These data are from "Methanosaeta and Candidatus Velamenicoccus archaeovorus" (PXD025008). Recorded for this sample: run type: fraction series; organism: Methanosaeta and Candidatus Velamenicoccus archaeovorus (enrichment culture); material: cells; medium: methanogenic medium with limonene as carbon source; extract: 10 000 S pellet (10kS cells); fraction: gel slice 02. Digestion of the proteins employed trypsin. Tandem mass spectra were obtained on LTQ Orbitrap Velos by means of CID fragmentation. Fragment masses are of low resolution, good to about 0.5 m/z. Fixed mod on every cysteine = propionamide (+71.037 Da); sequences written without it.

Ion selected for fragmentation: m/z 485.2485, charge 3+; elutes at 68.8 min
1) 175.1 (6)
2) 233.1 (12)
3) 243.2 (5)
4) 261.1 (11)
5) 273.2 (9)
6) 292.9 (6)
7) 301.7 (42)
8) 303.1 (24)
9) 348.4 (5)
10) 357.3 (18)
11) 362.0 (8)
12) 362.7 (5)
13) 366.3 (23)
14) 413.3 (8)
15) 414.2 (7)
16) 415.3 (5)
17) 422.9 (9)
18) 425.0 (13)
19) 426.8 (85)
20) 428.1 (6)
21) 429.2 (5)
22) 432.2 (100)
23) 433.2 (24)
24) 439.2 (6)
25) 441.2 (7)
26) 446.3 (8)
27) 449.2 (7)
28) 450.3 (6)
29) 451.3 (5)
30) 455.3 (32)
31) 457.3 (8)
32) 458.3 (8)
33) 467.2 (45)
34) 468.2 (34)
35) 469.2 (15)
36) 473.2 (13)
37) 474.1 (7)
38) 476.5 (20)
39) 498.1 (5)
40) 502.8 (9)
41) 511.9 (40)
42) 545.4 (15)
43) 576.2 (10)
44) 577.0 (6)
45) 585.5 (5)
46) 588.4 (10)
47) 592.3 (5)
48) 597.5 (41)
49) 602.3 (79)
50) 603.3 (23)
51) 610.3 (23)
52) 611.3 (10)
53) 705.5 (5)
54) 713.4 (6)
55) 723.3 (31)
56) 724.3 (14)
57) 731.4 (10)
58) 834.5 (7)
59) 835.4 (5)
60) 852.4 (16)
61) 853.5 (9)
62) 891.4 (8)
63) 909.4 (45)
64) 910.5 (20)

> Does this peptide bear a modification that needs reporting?
Modifications to report: none.

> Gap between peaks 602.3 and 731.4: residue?
Gap of 129.1 observed, consistent with residue mass 129.0 for glutamate (E).

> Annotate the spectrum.
y1+ +R = 175.1 | y2+ +Q = 303.1 | y3+ +E = 432.2 | y4++ +L = 273.2 | y5+ +G = 602.3 | y5++ = 301.7 | y6+ +E = 731.4 | y6++ = 366.3 | y7++ +L = 422.9 | y10++ +SFD = 597.5 | b2+ +FI = 261.1 | b5+ +SFD = 610.3 | b6+ +L = 723.3 | b6++ = 362.0 | b7+ +E = 852.4 | b7++ = 426.8 | b8+ +G = 909.4 | b8++ = 455.3 | b9++ +L = 511.9 | b10++ +E = 576.2 | y6-H2O++ = 357.3 | y10-H2O++ = 588.4 | b5-H2O+ = 592.3 | b7-H2O+ = 834.5 | b8-H2O+ = 891.4 | b8-H2O++ = 446.3 | b9-H2O++ = 502.8 | a2+ = 233.1 | a4+ = 467.2 | y4+ or y9-NH3++ = 545.4 | y3+ 13C = 433.2 | y5+ 13C = 603.3 | b5+ 13C = 611.3 | b6+ 13C = 724.3 | b7+ 13C = 853.5 | b8+ 13C = 910.5

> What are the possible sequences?
FISFDLEGLEQR, almost certain, 99%

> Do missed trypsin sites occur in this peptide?
None were missed.

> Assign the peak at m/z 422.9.
You are looking at y7++ at m/z 422.9, which corresponds to the last 7 residues (LEGLEQR), charge 2+.